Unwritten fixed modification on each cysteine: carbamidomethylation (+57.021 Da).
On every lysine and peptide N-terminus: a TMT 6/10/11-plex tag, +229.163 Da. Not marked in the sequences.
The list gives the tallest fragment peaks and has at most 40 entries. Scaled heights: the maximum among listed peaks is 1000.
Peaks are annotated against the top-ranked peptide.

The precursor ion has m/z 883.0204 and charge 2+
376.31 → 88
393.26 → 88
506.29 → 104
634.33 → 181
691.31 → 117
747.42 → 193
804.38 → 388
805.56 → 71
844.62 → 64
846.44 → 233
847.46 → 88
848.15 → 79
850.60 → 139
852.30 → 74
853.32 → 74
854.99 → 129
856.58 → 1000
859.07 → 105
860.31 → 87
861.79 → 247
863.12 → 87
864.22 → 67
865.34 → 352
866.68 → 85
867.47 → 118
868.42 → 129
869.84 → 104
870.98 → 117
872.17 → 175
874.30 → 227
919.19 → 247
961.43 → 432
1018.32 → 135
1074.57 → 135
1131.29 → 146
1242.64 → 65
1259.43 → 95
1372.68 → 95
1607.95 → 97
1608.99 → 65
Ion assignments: y1 at 376.31, b1 at 393.26, b2 at 506.29, b3 at 634.33, y4 at 691.31, b4 at 747.42, y5 at 804.38, y5 iso1 at 805.56, b5 at 846.44, b5 iso1 at 847.46, b6 at 961.43, b7 at 1074.57, y9-NH3 at 1242.64, y10 at 1372.68
Suggested sequence: YLQLVDLSNNK
ID confidence: 99%
Molecular formula: C74[13C]8H135N17[15N]2O23
Theoretical neutral mass: 1764.0187 Da
Cleavages seen: 8 of 10
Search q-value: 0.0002
Source protein: Slit homolog 1 protein (SLIT1, O75093)
Protein's organism: Homo sapiens
Neutral mass: 1764.026 Da
Stretches of unproven order: S8-N10

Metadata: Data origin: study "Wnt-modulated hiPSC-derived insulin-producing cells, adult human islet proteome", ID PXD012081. The biological source of the sample is Homo sapiens. Recorded for this sample: run type: fraction series; material: hiPSC-derived pancreatic endocrine cells and adult pancreatic islets (mixed in TMT pool); extract: basic pH reversed-phase peptide fraction. Digestion protease: trypsin. Instrument and fragmentation method: Orbitrap Fusion, CID. Expect fragment mass errors of up to 0.5 m/z.